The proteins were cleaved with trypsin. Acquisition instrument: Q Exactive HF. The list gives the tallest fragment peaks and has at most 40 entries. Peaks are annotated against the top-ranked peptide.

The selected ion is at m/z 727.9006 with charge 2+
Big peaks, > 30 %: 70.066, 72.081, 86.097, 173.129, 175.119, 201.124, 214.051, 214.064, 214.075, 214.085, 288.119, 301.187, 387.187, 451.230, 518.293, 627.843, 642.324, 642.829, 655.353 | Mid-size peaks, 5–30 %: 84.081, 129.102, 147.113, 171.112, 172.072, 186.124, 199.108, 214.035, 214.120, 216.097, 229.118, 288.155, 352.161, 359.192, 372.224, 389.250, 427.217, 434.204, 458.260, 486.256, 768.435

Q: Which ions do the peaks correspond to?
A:
  86.097 imm(L/I)
  173.129 a2
  175.119 y1
  201.124 b2
  288.155 b3
  372.224 y3-NH3
  389.250 y3
  518.293 y4
  627.843 y11(2+)
  655.353 y5
  768.435 y6

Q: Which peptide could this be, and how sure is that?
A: SLSQSALIHETIR (firm)

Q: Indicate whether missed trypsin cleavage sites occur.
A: Zero missed sites.

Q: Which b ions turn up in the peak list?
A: b2 and b3.

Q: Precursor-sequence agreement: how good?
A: Compared with the calculated m/z (727.9017), the error amounts to -1.5 ppm.